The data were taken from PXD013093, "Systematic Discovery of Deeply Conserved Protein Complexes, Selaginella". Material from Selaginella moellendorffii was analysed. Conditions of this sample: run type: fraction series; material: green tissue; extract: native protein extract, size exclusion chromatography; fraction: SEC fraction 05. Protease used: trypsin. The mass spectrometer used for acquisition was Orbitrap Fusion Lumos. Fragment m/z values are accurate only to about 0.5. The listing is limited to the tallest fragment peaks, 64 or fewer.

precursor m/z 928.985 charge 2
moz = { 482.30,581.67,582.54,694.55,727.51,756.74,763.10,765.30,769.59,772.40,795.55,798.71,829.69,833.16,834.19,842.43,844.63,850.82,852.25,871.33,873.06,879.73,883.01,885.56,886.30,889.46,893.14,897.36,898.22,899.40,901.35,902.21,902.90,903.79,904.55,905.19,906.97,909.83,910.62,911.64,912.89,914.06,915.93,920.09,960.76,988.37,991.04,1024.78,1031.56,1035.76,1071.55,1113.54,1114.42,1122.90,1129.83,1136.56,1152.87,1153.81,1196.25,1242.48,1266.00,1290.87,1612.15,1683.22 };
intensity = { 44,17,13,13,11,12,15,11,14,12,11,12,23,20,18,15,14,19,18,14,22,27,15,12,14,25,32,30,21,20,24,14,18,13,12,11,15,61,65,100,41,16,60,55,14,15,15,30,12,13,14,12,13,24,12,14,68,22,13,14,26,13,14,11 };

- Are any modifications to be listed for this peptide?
  No modifications to list.

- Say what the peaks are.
  482.30 [y_4], 581.67 [y_5], 694.55 [y_6], 795.55 [y_7], 909.83 [y_8], 1024.78 [y_9], 1152.87 [y_10], 1266.00 [y_11], 769.59 [y_14²⁺], 879.73 [y_16²⁺], 1612.15 [b_15], 920.09 [prec-H2O²⁺], 1153.81 [y_10+i]

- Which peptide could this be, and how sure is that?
  VGYGTNIQDNTLVHVAR
Match confidence: almost certain, 99%